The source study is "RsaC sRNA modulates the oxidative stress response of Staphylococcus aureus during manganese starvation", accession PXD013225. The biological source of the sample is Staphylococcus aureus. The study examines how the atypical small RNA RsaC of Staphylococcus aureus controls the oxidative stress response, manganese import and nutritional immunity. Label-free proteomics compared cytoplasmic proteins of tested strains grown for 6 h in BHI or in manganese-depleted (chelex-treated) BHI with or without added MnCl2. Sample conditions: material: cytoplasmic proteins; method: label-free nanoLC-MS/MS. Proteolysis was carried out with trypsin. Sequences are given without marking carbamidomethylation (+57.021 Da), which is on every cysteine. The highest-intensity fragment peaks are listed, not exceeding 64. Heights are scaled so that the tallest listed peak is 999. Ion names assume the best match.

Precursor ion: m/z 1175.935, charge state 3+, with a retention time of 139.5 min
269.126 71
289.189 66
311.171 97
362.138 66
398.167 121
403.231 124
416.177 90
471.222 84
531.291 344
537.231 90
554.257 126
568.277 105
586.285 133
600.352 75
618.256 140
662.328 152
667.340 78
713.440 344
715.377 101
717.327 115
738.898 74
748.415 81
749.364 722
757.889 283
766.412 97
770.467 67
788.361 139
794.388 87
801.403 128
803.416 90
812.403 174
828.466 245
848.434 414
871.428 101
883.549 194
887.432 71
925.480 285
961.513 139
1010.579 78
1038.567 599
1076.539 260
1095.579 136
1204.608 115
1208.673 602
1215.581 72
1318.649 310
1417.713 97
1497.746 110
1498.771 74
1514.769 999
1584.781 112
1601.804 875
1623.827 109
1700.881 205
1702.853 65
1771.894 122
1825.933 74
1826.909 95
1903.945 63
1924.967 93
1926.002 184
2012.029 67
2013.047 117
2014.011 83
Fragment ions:
mz,ion
289.189,y3
311.171,internal PVN
362.138,internal TEM
403.231,y4
416.177,internal GQTE
471.222,internal NQDI
531.291,y6
537.231,b5
554.257,internal PVNQD
600.352,internal PNKFL
662.328,y7
667.340,internal PVNQDI
713.440,internal PNKFLI
738.898,b14-H2O++
749.364,y8
757.889,y15++
794.388,b7-H2O
801.403,y16++
803.416,b15-H2O++
812.403,b7
848.434,y9
925.480,b8
961.513,y10
1038.567,b9
1076.539,y11
1095.579,b10
1204.608,y12
1208.673,b11
1318.649,y13
1417.713,y14
1497.746,y15-NH3
1514.769,y15
1584.781,y16-NH3
1601.804,y16
1623.827,b15
1700.881,y17
1771.894,y18
1825.933,b17
1924.967,b18
2012.029,b19
2013.047,b19 13C
2014.011,y20-H2O
Peptide candidates:
1. [Gln->pyro-Glu]-QVDPNKFLIGIGQTEMAVSPVNQDIVSMGANAAK: 99%
Mods: cyclisation to pyroglutamate on the N-terminus
Matched intensity: 79%
Cleavages seen: 22 of 33
Neutral mass: 3524.783 Da
Stretches of unproven order: Q1-N5, K6-F7, G12-E15, G29-A30, A32-K34